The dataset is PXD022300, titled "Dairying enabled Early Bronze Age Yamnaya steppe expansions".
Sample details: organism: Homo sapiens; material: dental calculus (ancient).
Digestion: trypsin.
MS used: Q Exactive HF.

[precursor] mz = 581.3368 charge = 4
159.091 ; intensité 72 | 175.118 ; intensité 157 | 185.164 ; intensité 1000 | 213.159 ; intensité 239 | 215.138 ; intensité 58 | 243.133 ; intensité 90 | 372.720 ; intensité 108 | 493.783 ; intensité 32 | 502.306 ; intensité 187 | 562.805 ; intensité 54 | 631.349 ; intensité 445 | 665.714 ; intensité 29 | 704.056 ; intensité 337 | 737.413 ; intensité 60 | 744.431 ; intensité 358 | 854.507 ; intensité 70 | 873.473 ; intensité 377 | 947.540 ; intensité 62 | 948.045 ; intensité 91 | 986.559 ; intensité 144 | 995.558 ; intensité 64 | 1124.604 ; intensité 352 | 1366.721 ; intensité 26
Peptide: LVDTWLRPLLEIEIEQAKR 99%
PTMs: none | Elemental formula: C106H176N28O30 | Calculated mass: 2321.3107 Da | Precursor error: +3.2 ppm | Explained intensity: 87% | Backbone bonds with an ion: 10 of 18 | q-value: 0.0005
Peaks accounted for: 159.091 [immonium W], 175.118 [y1], 185.164 [a2], 213.159 [b2], 215.138 [internal LE-CO], 243.133 [internal LE], 372.720 [y6²⁺], 493.783 [y8²⁺], 502.306 [y4], 631.349 [y5], 665.714 [y16³⁺], 704.056 [y17³⁺], 744.431 [y6], 854.507 [y14²⁺], 873.473 [y7], 947.540 [y15²⁺], 948.045 [y15²⁺ isotope], 986.559 [y8]